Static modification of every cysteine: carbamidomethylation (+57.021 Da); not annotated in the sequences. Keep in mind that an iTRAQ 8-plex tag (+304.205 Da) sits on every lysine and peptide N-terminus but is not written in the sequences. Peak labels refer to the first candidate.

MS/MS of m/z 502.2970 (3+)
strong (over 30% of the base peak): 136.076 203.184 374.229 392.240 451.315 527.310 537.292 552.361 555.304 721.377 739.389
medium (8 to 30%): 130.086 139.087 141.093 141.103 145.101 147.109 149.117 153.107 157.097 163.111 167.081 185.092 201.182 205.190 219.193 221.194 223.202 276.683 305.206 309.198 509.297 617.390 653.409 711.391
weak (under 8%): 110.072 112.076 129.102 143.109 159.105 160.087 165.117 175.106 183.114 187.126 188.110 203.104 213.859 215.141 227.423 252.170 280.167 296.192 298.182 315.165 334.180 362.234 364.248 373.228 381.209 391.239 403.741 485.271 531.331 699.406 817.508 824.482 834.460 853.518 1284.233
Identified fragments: Imm-Y 136.08 | PS-28 internal 157.10 | PS-18 internal 167.08 | PS internal 185.09 | y_2^2 276.68 | a_1 364.25 | b_1 392.24 | y_1 451.32 | a_2 527.31 | b_2-18 537.29 | y_2 552.36 | b_2 555.30 | y_3 653.41 | a_4 711.39 | b_4-18 721.38 | b_4 739.39 | b_5-18 834.46 | y_5 853.52
Peptide candidates: {"SYPSLTTK": 0.99}
PTMs: only the fixed ones
Monoisotopic mass: 1503.8758 Da
Matched intensity: 56%

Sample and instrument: The origin of the sample is Capra hircus. Experimental condition: strain: Anhui white goat; material: ovary; itraq mix: prepubertal and pubertal ovaries. Enzyme used for proteolysis: trypsin. Instrument = Q Exactive HF.